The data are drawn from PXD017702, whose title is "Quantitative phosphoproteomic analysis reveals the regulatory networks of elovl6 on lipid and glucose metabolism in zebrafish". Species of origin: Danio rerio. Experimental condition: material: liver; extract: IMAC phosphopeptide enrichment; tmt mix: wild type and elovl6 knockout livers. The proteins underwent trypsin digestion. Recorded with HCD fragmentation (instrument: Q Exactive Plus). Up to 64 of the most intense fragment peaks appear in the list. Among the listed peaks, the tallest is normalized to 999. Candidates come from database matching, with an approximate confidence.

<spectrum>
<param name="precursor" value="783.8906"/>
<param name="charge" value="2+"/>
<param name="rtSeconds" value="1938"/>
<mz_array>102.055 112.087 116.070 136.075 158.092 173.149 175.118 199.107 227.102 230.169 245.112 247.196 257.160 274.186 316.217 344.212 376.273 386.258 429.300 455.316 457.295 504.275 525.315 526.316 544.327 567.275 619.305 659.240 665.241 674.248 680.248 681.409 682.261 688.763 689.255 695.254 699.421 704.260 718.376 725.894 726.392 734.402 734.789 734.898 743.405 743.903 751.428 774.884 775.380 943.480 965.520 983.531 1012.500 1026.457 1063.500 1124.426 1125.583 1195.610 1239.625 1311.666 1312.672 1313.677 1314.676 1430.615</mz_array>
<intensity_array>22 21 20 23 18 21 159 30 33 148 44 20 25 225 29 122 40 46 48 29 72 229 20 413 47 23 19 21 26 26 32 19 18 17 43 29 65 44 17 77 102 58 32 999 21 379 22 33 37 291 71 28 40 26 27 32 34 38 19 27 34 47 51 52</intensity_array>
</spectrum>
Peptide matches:
1. [TMT6plex]-NLS[Phospho]PGAVDTEVR (99%)
Molecular formula: C60[13C]4H109N17[15N]O25P | Calculated monoisotopic mass: 1565.7653 Da | Error: +0.8 ppm | Explained intensity: 65% | Bond coverage: 8 of 11 | From protein: Coatomer subunit alpha (copa, Q6DRK5) | Organism: Danio rerio | Neutral mass: 1565.767 Da | Stretches of unproven order: P4-A6, T9-E10
Fragment assignments:
y1	175.118
y2	274.186
y4	504.275
y5	619.305
y6	718.376
y9	943.480
b1	344.212
b2	457.295
b8	1063.500
y1-NH3	158.092
y2-NH3	257.160
y10-H3PO4	1012.500
y11-H3PO4	1125.583
b3-H3PO4	526.316
b6-H3PO4	751.428
b8-H3PO4	965.520
b10-H3PO4	1195.610
a1	316.217
a2	429.300
parent-H3PO4(2+)	734.898
parent-H2O(2+)	774.884
parent-NH3(2+)	775.380
immonium E	102.055
immonium R-NH3	112.087
whole tag	230.169